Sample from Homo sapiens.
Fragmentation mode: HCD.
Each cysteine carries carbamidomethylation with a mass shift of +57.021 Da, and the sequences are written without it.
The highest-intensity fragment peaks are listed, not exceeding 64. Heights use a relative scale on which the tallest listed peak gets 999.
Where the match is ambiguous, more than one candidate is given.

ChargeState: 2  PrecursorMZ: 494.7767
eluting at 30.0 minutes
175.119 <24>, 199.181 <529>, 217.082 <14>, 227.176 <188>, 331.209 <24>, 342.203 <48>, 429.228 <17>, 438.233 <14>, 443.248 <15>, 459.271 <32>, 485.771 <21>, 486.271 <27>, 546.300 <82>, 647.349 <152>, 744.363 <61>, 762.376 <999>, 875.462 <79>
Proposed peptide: LIDTSQGVR
Confidence: almost certain
Theoretical neutral mass: 987.5349 Da
Precursor error: +4.0 ppm
Share of listed intensity explained: 99%
Bonds covered: 7 of 8
Protein: Transmembrane emp24 domain-containing protein 6 (TMED6, Q8WW62)
Organism: Homo sapiens
Precursor neutral mass: 987.539 Da
Peak labels:
| m/z | ion |
|---|---|
| 175.119 | y1 |
| 199.181 | a2 |
| 217.082 | int DT |
| 227.176 | b2 |
| 331.209 | y3 |
| 342.203 | b3 |
| 429.228 | y8-H2O++ |
| 438.233 | y8++ |
| 443.248 | b4 |
| 459.271 | y4 |
| 485.771 | prec-H2O++ |
| 546.300 | y5 |
| 647.349 | y6 |
| 744.363 | y7-H2O |
| 762.376 | y7 |
| 875.462 | y8 |